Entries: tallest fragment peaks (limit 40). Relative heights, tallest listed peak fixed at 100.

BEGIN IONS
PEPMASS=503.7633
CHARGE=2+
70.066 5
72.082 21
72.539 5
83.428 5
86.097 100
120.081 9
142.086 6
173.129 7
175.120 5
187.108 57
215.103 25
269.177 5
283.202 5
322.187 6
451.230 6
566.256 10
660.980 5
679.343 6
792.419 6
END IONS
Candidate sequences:
1. DVLLDEFR (confidence 99%)
Modified residues: none | Molecular formula: C45H71N11O15 | Monoisotopic mass: 1005.5131 Da | Cleavages seen: 6 of 7 | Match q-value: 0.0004 | Species: Sordaria macrospora | Residues the ladder does not order: D1-V2
Peak identities: {"imm V": 72.082, "imm L/I": 86.097, "imm F": 120.081, "y1": 175.120, "a2": 187.108, "b2": 215.103, "y2": 322.187, "y3": 451.230, "y4": 566.256, "y5": 679.343, "y6": 792.419}

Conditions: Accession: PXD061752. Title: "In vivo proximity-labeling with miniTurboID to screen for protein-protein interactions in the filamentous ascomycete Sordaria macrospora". The sample is from Sordaria macrospora. The protease here was trypsin. Which instrument? Q Exactive HF. Multiply charged fragments may be listed at their singly charged m/z, since the data were charge-deconvoluted.